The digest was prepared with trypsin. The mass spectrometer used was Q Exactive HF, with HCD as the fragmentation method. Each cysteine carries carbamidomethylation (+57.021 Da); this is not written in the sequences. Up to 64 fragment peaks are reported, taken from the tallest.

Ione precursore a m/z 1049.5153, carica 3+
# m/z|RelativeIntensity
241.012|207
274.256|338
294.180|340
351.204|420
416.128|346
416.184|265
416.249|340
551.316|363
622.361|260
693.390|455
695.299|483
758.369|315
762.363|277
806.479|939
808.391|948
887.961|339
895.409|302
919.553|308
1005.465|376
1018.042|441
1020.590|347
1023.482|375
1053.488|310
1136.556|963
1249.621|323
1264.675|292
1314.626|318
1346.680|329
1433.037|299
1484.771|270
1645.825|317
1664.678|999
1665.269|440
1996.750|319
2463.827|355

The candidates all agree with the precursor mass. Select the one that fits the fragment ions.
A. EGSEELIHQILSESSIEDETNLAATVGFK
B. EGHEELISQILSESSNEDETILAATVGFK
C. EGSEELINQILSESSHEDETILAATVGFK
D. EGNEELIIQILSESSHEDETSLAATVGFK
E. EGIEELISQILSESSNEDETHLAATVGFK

B, which is EGHEELISQILSESSNEDETILAATVGFK. Matched b and y ions: 11 for A, 15 for B, 10 for C, 6 for D and 6 for E.

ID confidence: 99%
Assignments:
y2	294.18
y3	351.20
y5	551.32
y6	622.36
y7	693.39
b6	695.30
y8	806.48
b7	808.39
b8	895.41
y9	919.55
b9-H2O	1005.47
y10	1020.59
b9	1023.48
b10	1136.56
b11	1249.62
y12	1264.68